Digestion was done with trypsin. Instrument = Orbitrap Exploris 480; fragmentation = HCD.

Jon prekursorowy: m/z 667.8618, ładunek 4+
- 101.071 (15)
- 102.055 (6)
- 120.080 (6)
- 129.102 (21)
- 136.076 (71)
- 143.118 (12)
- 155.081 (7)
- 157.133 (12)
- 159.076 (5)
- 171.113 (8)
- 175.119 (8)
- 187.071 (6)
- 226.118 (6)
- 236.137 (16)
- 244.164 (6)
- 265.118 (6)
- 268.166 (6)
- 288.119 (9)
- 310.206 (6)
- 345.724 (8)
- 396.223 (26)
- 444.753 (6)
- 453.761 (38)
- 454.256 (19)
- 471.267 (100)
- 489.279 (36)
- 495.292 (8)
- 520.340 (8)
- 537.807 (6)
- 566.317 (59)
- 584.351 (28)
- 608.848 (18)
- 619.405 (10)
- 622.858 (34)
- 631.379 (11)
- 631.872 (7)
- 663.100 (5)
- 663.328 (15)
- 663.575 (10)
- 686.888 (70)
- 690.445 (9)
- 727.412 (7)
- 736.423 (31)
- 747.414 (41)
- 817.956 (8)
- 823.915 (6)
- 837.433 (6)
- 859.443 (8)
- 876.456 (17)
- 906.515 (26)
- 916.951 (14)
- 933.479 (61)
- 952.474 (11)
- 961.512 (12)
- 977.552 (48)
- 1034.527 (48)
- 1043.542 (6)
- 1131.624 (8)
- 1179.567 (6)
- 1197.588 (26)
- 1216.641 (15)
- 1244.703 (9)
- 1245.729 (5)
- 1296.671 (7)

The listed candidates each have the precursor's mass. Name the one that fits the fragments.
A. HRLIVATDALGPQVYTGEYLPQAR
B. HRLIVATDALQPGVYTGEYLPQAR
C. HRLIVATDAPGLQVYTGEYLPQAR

HRLIVATDAPGLQVYTGEYLPQAR, option C.

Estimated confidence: secure
Fragment matches: 101.071 is imm(Q) | 102.055 is imm(E) | 136.076 is imm(Y) | 143.118 is int. VA-28 | 155.081 is int. PG | 159.076 is int. TG | 171.113 is int. VA | 175.119 is y1 | 187.071 is int. DA | 226.118 is int. PQ | 236.137 is y4^2 | 265.118 is int. YT | 268.166 is int. PGL | 288.119 is int. ATD | 310.206 is b5^2 | 345.724 is b6^2 | 396.223 is int. PGLQ | 444.753 is b8-18^2 | 453.761 is b8^2 | 471.267 is y4 | 489.279 is b9^2 | 495.292 is int. PGLQV | 520.340 is b4 | 537.807 is b10^2 | 566.317 is b11^2 | 584.351 is y5 | 619.405 is b5 | 622.858 is b12^2 | 686.888 is b13^2 | 690.445 is b6 | 727.412 is b14-18^2 | 736.423 is b14^2 | 747.414 is y6 | 817.956 is b15^2 | 837.433 is y15-18^2 | 876.456 is y7 | 906.515 is b8 | 933.479 is y8 | 961.512 is b18^2 | 977.552 is b9 | 1034.527 is y9 | 1131.624 is b11 | 1197.588 is y10 | 1244.703 is b12